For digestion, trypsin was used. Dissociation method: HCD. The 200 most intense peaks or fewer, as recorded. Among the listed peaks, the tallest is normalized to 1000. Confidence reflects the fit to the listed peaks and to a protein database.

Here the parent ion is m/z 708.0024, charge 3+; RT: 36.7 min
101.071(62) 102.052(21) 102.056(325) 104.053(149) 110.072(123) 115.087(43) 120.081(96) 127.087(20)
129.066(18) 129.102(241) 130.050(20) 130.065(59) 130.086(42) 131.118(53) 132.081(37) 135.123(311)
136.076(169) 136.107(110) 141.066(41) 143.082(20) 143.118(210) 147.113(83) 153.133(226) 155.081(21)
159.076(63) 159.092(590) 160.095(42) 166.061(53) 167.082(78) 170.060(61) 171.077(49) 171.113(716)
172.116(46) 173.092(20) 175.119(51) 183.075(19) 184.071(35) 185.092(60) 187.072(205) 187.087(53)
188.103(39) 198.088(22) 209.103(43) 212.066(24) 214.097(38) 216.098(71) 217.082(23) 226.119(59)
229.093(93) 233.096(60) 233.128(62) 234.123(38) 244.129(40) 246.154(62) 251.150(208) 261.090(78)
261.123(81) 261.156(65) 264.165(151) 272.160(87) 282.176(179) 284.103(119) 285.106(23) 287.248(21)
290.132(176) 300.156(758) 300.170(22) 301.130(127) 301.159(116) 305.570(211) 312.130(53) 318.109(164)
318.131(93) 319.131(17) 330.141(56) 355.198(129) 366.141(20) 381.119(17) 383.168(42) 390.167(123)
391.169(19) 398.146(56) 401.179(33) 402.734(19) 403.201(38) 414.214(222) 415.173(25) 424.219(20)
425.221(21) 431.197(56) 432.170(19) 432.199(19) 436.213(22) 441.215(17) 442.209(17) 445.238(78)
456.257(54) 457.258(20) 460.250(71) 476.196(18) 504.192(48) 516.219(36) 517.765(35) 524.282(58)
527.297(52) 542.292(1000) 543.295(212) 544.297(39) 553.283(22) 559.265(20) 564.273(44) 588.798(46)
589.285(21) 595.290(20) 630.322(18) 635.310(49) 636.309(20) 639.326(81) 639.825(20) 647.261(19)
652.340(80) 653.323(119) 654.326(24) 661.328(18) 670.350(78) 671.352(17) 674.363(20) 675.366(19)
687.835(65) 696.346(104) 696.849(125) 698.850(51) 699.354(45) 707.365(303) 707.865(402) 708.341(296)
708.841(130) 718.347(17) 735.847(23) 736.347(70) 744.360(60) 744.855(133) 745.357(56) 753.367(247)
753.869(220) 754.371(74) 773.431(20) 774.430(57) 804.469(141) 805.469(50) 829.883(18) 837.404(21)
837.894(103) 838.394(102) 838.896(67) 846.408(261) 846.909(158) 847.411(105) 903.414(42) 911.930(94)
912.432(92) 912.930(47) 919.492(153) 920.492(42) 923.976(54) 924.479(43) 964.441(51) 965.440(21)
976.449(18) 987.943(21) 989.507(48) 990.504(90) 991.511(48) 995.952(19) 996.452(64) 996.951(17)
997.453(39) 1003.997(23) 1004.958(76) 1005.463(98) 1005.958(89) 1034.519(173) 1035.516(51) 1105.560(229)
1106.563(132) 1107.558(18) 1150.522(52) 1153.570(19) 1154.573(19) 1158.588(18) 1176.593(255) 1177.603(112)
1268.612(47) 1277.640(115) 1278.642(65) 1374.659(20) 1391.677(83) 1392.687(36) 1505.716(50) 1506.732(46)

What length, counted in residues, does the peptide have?
A total of 18 residues.

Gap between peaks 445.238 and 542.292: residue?
The spacing comes out at 97.054. That corresponds to proline (P), residue mass 97.053.

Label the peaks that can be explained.
153.133 -> y1 | 282.176 -> y2 | 445.238 -> y3 | 542.292 -> y4 | 670.350 -> y5 | 804.469 -> y6 | 402.734 -> y6^2+ | 919.492 -> y7 | 460.250 -> y7^2+ | 1034.519 -> y8 | 517.765 -> y8^2+ | 1105.560 -> y9 | 553.283 -> y9^2+ | 1176.593 -> y10 | 588.798 -> y10^2+ | 1277.640 -> y11 | 639.326 -> y11^2+ | 1391.677 -> y12 | 696.346 -> y12^2+ | 1505.716 -> y13 | 753.367 -> y13^2+ | 846.408 -> y14^2+ | 911.930 -> y15^2+ | 976.449 -> y16^2+ | 1004.958 -> y17^2+ | 171.113 -> b2 | 300.156 -> b3 | 431.197 -> b4 | 135.123 -> y1-H2O | 136.107 -> y1-NH3 | 264.165 -> y2-H2O | 524.282 -> y4-H2O | 652.340 -> y5-H2O | 653.323 -> y5-NH3 | 1158.588 -> y10-H2O | 630.322 -> y11-H2O^2+ | 1374.659 -> y12-NH3 | 687.835 -> y12-NH3^2+ | 744.360 -> y13-H2O^2+ | 744.855 -> y13-NH3^2+ | 837.404 -> y14-H2O^2+ | 837.894 -> y14-NH3^2+ | 903.414 -> y15-NH3^2+ | 995.952 -> y17-H2O^2+ | 996.452 -> y17-NH3^2+ | 143.118 -> a2 | 272.160 -> a3 | 403.201 -> a4 | 115.087 -> int. AA-CO | 143.082 -> int. AA | 155.081 -> int. TA-H2O | 159.076 -> int. GE-CO | 173.092 -> int. TA | 187.072 -> int. GE | 188.103 -> int. NT-CO | 198.088 -> int. NT-H2O | 216.098 -> int. NT | 226.119 -> int. QP | 229.093 -> int. NN | 233.096 -> int. EM-CO | 233.128 -> int. PY-CO | 244.129 -> int. TAA | 261.090 -> int. EM | 261.123 -> int. PY | 301.130 -> int. WN | 312.130 -> int. NNT-H2O | 318.109 -> int. GEM | 330.141 -> int. NNT | 390.167 -> int. PYE | 401.179 -> int. NNTA | 415.173 -> int. WNN | 432.170 -> int. MWN | 436.213 -> int. ADDK(+6.02) | 504.192 -> int. GEMW | 516.219 -> int. WNNT | 101.071 -> imm Q | 102.056 -> imm E | 104.053 -> imm M | 136.076 -> imm Y | 159.092 -> imm W | 160.095 -> imm W iso1 | 172.116 -> b2 iso1 | 301.159 -> b3 iso1 | 391.169 -> int. PYE iso1 | 432.199 -> b4 iso1 | 543.295 -> y4 iso1 | 544.297 -> y4 iso2 | 639.825 -> y11^2+ iso1 | 654.326 -> y5-NH3 iso1 | 671.352 -> y5 iso1 | 696.849 -> y12^2+ iso1 | 745.357 -> y13-NH3^2+ iso1 | 753.869 -> y13^2+ iso1 | 754.371 -> y13^2+ iso2 | 805.469 -> y6 iso1 | 838.394 -> y14-NH3^2+ iso1 | 838.896 -> y14-NH3^2+ iso2 | 846.909 -> y14^2+ iso1 | 847.411 -> y14^2+ iso2 | 912.432 -> y15^2+ iso1 | 912.930 -> y15^2+ iso2 | 920.492 -> y7 iso1 | 996.951 -> y17-NH3^2+ iso1 | 997.453 -> y17-NH3^2+ iso2 | 1005.463 -> y17^2+ iso1 | 1005.958 -> y17^2+ iso2 | 1035.516 -> y8 iso1 | 1106.563 -> y9 iso1 | 1107.558 -> y9 iso2 | 1177.603 -> y10 iso1 | 1278.642 -> y11 iso1 | 1392.687 -> y12 iso1 | 1506.732 -> y13 iso1

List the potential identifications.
{"LGEMWNNTAADDK(+6.02)QPYEK(+6.02)": 0.99}

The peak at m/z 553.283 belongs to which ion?
m/z 553.283 = y9^2+; the last 9 residues (ADDKQPYEK), charge 2+.